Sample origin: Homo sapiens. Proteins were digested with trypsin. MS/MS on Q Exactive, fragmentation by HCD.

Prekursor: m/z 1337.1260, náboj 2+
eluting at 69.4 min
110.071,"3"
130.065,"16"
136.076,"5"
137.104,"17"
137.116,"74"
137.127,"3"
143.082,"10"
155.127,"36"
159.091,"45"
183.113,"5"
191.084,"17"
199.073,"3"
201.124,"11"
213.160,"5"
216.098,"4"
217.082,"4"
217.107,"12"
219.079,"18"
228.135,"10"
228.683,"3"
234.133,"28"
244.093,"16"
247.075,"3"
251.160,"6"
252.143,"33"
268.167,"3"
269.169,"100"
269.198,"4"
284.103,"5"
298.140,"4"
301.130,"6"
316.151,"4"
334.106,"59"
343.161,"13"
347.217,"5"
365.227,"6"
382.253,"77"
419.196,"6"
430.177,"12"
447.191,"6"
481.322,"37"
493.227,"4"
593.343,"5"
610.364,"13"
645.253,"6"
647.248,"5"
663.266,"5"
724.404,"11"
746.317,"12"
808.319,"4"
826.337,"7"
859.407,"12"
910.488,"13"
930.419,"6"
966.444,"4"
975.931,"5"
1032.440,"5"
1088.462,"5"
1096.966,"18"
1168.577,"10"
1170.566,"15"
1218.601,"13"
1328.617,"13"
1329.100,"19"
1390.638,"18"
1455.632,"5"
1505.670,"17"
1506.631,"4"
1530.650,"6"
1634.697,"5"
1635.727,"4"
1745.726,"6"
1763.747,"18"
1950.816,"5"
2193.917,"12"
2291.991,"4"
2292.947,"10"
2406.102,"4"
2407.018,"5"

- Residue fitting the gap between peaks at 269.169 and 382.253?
  The match is leucine or isoleucine (L/I): gap 113.084, residue mass 113.084.

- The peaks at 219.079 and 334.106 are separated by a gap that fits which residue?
  Subtraction gives 115.027, which matches the residue mass of aspartate (D) (115.027).

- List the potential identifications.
  SMDLSEYIIR(+10.01)GDDEEWNEVLNK(+8.01) - confident

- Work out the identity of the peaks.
  155.127: y1
269.169: y2
382.253: y3
481.322: y4
610.364: y5
724.404: y6
910.488: y7
1168.577: y9
1455.632: y12
1170.566: y19++
219.079: b2
334.106: b3
447.191: b4
663.266: b6
826.337: b7
1218.601: b10
1390.638: b12
1505.670: b13
1634.697: b14
1763.747: b15
1032.440: b17++
1096.966: b18++
2291.991: b19
137.116: y1-H2O
251.160: y2-H2O
252.143: y2-NH3
365.227: y3-NH3
593.343: y5-NH3
859.407: y14-NH3++
645.253: b6-H2O
808.319: b7-H2O
1745.726: b15-H2O
1088.462: b18-NH3++
191.084: a2
419.196: a4
1328.617: precursor-NH3++
183.113: LS-H2O internal
201.124: LS internal
213.160: VL internal
216.098: NE-CO internal
217.082: SE internal
228.135: LN internal
244.093: NE internal
247.075: MD internal
298.140: DLS-H2O internal
301.130: WN internal
316.151: DLS internal
343.161: NEV internal
493.227: LSEY internal
136.076: immonium Y
159.091: immonium W

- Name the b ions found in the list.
  b2, b3, b4, b6, b7, b10, b12, b13, b14, b15, b17, b18 and b19.

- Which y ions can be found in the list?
  y1, y2, y3, y4, y5, y6, y7, y9, y12 and y19.

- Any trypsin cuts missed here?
  It has none.